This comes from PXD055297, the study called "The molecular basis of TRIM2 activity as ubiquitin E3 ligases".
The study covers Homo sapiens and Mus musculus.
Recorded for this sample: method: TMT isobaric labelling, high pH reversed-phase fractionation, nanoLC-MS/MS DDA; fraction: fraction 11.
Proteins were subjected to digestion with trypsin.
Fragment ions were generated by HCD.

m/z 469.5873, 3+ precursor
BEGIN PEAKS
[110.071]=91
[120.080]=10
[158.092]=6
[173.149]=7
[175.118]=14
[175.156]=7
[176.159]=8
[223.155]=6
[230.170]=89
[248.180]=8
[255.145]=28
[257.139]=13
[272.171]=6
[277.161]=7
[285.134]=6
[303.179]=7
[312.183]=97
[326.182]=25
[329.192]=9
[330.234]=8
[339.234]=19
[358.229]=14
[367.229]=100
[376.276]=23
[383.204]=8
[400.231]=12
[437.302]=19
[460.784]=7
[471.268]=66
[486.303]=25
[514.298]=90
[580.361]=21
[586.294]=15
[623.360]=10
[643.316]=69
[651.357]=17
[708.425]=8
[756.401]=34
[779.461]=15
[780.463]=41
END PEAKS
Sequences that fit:
1. (tmt)-HFHLGDAAGPR - almost certain
Mods: a TMT 6/10/11-plex tag on the N-terminus
Elemental formula: C60[13C]4H96N19[15N]O16
Source protein: Zinc finger protein 444 (Zfp444, Q3TDV8)
Protein's organism: Mus musculus
Precursor neutral mass: 1405.740 Da
Peak identities:
- imm H, 110.071
- imm F, 120.080
- y1-NH3, 158.092
- y1, 175.118
- intact tag, 230.170
- y2-NH3, 255.145
- y2, 272.171
- y6-NH3++, 285.134
- b3++, 326.182
- y3, 329.192
- a1, 339.234
- b1, 367.229
- y4-NH3, 383.204
- y4, 400.231
- y5, 471.268
- a2, 486.303
- b2, 514.298
- y6, 586.294
- a3, 623.360
- y7, 643.316
- b3, 651.357
- y8, 756.401